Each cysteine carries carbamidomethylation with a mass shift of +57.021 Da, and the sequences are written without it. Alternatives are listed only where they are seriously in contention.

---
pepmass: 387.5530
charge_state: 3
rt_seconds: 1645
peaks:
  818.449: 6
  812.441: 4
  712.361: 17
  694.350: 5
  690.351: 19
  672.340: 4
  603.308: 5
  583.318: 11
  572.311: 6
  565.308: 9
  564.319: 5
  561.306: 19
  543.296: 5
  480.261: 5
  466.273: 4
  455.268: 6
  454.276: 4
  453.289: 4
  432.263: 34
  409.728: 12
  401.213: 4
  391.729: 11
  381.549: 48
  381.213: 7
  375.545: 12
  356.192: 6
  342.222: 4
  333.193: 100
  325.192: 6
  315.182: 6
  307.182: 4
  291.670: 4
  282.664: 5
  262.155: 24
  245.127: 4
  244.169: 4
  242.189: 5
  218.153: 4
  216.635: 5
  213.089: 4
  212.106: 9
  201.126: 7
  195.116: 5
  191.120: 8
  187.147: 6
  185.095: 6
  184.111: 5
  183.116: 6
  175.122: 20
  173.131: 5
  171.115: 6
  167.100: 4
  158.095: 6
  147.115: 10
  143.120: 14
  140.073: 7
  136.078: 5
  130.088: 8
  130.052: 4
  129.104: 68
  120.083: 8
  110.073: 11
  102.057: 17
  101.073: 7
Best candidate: QTLKEEVASR
P(correct): 0.99
PTMs: none | Molecular formula: C48H85N15O18 | Calculated monoisotopic mass: 1159.6197 Da | Intensity explained: 62% | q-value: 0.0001 | Observed mass: 1159.637 Da | Residues whose order the peaks leave open: Q1-T2
Peak labels: y1+ = 175.122, y2+ = 262.155, y3+ = 333.193, y3++ = 167.100, y4+ = 432.263, y4++ = 216.635, y5+ = 561.306, y6+ = 690.351, y7+ = 818.449, y7++ = 409.728, y8++ = 466.273, y1-NH3+ = 158.095, y2-NH3+ = 245.127, y3-H2O+ = 315.182, y5-H2O+ = 543.296, y6-H2O+ = 672.340, y7-NH3++ = 401.213, b2-H2O+ = 212.106, b2-NH3+ = 213.089, b3-H2O+ = 325.192, b4-H2O+ = 453.289, b4-NH3+ = 454.276, b5-NH3+ = 583.318, b5-H2O++ = 291.670, b6-NH3+ = 712.361, b6-H2O++ = 356.192, a1+ = 101.073, precursor-H2O+++ = 381.549, internal VA-CO = 143.120, internal VA = 171.115, internal LK = 242.189, imm E = 102.057

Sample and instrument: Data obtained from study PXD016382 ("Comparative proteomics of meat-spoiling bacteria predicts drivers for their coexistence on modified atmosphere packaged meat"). The proteins had been digested by trypsin. The peptide ions were fragmented by HCD; the mass spectrometer was Q Exactive HF-X.